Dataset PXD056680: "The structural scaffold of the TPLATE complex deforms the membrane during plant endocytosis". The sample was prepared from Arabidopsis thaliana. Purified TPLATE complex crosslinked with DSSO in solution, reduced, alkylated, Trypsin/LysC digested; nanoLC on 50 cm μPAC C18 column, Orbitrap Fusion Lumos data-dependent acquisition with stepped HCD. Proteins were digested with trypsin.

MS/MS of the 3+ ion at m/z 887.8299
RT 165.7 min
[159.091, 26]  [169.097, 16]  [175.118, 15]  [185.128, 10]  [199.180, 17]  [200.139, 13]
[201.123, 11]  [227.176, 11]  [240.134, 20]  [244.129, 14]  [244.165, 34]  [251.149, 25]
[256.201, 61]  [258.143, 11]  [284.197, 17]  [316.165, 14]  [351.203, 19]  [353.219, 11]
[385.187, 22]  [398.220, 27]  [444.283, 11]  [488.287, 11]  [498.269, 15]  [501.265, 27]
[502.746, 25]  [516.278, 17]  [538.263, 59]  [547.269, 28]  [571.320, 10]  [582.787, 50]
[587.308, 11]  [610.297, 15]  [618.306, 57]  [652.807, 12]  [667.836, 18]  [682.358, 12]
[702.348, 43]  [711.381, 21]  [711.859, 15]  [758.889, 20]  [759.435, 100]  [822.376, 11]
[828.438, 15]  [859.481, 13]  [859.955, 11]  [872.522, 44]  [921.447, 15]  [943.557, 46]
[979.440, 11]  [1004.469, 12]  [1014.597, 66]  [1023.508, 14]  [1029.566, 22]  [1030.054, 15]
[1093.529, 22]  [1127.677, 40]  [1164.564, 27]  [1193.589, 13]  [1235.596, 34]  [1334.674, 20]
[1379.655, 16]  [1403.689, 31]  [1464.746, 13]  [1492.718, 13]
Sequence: LHFPDPDVTAAAVSILAALPAFSLPK, probability 0.99
Mods: none; Precursor error: +3.8 ppm; Share of listed intensity explained: 70%; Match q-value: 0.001; Termini: one end was not made by the enzyme; Order not shown by the fragments: L1-H2, P4-D5, P6-D7, T9-A10, S14-I15, P20-F22, S23-L24, P25-K26
Assigned peaks:
m/z 759.435: y7
m/z 1014.597: y10
m/z 538.263: b10-H2O++
m/z 618.306: b12++
m/z 582.787: b11++
m/z 943.557: y9
m/z 872.522: y8
m/z 702.348: b14-H2O++
m/z 1127.677: y11
m/z 1235.596: b12
m/z 244.165: y2
m/z 1403.689: b14-H2O
m/z 547.269: b10++
m/z 398.220: b3
m/z 1164.564: b11
m/z 502.746: b9-H2O++
m/z 251.149: b2
m/z 1093.529: b10
m/z 758.889: b15-H2O++
m/z 240.134: int(AVS-H2O)
m/z 1334.674: b13
m/z 667.836: b13++
m/z 199.180: int(IL-CO)
m/z 516.278: int(PAFSL)
m/z 169.097: int(PA)
m/z 610.297: b5
m/z 921.447: b8
m/z 244.129: int(TAA)
m/z 316.165: int(PAF)
m/z 1004.469: b9-H2O
m/z 444.283: y4
m/z 201.123: int(VT)
m/z 258.143: int(AVS)
m/z 227.176: int(IL)
m/z 859.955: b17++
m/z 822.376: b7
m/z 353.219: int(AALP)
m/z 185.128: int(LA)